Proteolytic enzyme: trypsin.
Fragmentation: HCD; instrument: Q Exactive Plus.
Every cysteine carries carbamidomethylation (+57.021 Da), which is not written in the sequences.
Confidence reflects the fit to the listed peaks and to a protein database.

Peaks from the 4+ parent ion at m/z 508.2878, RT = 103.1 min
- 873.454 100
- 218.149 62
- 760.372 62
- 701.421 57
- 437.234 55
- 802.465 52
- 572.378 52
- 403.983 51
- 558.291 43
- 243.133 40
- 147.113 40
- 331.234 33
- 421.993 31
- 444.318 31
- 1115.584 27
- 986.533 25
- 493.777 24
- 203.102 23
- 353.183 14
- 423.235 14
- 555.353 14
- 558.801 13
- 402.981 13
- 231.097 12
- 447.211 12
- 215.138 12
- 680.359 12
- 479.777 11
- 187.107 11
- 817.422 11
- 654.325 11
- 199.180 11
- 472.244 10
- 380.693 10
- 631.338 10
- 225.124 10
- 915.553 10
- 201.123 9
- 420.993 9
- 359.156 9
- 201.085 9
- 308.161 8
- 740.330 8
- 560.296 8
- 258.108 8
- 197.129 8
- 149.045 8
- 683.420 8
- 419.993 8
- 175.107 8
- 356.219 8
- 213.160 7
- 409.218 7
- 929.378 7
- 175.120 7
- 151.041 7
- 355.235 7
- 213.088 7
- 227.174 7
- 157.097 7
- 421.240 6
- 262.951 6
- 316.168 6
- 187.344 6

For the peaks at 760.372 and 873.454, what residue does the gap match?
The peaks are 113.082 apart, matching leucine or isoleucine (L/I) with residue mass 113.084.

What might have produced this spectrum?
ATHHIAEIIELTEQLIAK
Posterior probability: 99%

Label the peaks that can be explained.
147.113 [y1] | 197.129 [int LT-H2O] | 199.180 [int II-CO] | 201.085 [int AE] | 201.123 [y2-NH3] | 203.102 [int TE-CO] | 213.088 [int TE-H2O] | 215.138 [int LT] | 218.149 [y2] | 225.124 [int EI-H2O] | 227.174 [int II] | 231.097 [int TE] | 243.133 [int EI] | 258.108 [int EQ] | 316.168 [b6++] | 331.234 [y3] | 355.235 [int QLI] | 356.219 [int EII] | 359.156 [int TEQ] | 380.693 [b7++] | 437.234 [b8++] | 444.318 [y4] | 447.211 [b4] | 472.244 [int LTEQ] | 493.777 [b9++] | 555.353 [y5-NH3] | 558.291 [b10++] | 560.296 [b5] | 572.378 [y5] | 631.338 [b6] | 683.420 [y6-H2O] | 701.421 [y6] | 760.372 [b7] | 802.465 [y7] | 873.454 [b8] | 915.553 [y8] | 986.533 [b9] | 1115.584 [b10]

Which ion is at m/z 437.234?
That peak, m/z 437.234, is b8++: the first 8 residues (ATHHIAEI), charge 2+.

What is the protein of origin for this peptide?
Cysteine--tRNA ligase (cysS, Q8XCT9), residues 114 to 131.